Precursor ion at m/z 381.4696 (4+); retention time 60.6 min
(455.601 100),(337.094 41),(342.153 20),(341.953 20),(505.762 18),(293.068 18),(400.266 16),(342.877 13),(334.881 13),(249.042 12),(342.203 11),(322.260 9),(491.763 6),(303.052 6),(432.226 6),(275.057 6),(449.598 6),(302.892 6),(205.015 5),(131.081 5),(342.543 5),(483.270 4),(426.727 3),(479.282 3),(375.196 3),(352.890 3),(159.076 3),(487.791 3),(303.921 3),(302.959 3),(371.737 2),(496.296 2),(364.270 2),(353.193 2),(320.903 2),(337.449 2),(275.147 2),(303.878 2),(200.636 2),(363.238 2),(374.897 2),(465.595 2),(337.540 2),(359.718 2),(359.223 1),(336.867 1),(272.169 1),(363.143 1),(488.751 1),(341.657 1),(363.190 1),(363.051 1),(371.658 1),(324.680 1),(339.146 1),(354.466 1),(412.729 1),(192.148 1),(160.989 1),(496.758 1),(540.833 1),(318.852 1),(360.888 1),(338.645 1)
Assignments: 400.27 is y3, 200.64 is y3^2+, 359.22 is y6^2+, 487.79 is y9^2+, 455.60 is y12^3+, 341.95 is y12^4+, 479.28 is y13^3+, 159.08 is b2, 275.15 is b5^2+, 432.23 is b9^2+, 505.76 is b10^2+, 496.76 is b10-18^2+, 131.08 is a2, 342.20 is y12^4+ iso1
Peptide: SAPRHGSLGFLPRK
Probability correct: 98%
Not ruled out: none found
Matched intensity: 46% | Backbone bonds with an ion: 7 of 13 | Taxon: Homo sapiens | Order not fixed by the main ion series: P3-H5, G6-L8, P12-K14

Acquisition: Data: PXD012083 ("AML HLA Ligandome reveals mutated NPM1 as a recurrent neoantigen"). The sample under study is from Homo sapiens. Recorded for this sample: material: peripheral blood mononuclear cells; clinical group: acute myeloid leukemia; extract: HLA-bound peptides (immunoprecipitation). Which protease was used? None; the peptides were measured undigested. Fragmentation mode: CID.